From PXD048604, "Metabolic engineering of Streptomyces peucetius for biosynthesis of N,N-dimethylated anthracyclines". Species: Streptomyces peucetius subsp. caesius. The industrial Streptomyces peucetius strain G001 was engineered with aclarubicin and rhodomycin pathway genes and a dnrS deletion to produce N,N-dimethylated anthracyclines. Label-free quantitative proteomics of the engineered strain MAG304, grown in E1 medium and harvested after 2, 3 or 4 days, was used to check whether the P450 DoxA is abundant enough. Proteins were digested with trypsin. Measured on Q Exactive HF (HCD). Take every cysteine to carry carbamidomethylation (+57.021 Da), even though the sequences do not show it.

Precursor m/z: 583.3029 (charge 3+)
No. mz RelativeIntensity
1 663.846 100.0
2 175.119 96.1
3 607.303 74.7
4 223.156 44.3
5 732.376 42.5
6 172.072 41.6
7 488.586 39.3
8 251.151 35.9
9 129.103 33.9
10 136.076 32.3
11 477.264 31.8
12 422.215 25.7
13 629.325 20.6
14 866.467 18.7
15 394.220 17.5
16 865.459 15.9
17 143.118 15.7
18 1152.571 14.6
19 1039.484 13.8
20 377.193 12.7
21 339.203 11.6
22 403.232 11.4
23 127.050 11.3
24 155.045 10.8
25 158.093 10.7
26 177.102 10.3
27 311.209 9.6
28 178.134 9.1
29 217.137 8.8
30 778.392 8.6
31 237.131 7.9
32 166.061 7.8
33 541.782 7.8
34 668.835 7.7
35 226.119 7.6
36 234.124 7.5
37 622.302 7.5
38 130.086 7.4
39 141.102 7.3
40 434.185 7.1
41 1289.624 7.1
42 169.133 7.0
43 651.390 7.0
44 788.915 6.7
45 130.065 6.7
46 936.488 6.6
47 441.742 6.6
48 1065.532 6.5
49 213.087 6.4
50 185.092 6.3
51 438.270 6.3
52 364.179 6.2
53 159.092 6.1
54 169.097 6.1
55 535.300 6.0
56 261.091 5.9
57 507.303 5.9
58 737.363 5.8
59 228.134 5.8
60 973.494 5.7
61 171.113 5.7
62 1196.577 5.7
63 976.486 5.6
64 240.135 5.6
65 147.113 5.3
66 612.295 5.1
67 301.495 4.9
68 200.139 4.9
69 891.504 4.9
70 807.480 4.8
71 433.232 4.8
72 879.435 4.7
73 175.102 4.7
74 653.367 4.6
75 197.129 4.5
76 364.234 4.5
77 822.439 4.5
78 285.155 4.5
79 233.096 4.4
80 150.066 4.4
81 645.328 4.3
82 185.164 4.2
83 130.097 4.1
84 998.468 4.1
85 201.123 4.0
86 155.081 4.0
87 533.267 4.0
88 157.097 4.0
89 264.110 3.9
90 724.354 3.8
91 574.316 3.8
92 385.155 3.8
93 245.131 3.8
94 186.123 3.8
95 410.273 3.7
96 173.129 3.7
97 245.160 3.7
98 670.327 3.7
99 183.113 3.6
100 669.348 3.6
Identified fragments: 141.102 = internal-AP-CO; 155.045 = b2-NH3+; 158.093 = y1-NH3+; 169.097 = internal-AP; 172.072 = b2+; 175.119 = y1+; 200.139 = internal-NI-CO; 217.137 = internal-IM-CO; 223.156 = internal-IH-CO; 228.134 = internal-NI; 233.096 = internal-ME-CO; 245.131 = internal-IM; 251.151 = internal-IH; 261.091 = internal-ME; 285.155 = b3+; 364.234 = internal-IHI; 394.220 = a4+; 403.232 = y3+; 422.215 = b4+; 433.232 = y7-NH3++; 441.742 = y7++; 477.264 = y8++; 488.586 = y12+++; 507.303 = a5+; 533.267 = y9-NH3++; 535.300 = b5+; 541.782 = y9++; 607.303 = y10++; 612.295 = y5-NH3+; 629.325 = y5+; 663.846 = y11++; 732.376 = y12++; 778.392 = b14-H2O++; 788.915 = y13++; 865.459 = y7-NH3+; 936.488 = y8-NH3+; 1065.532 = y9-NH3+; 1196.577 = y10-NH3+
Best match: GNIHIMEAPRPELDR
Conf.: confident
Mods: none
Elemental formula: C74H122N24O23S
Error: +1.9 ppm
Intensity explained: 62%
Residues whose order the peaks leave open: G1-N2, P9-R10, P11-E12, L13-D14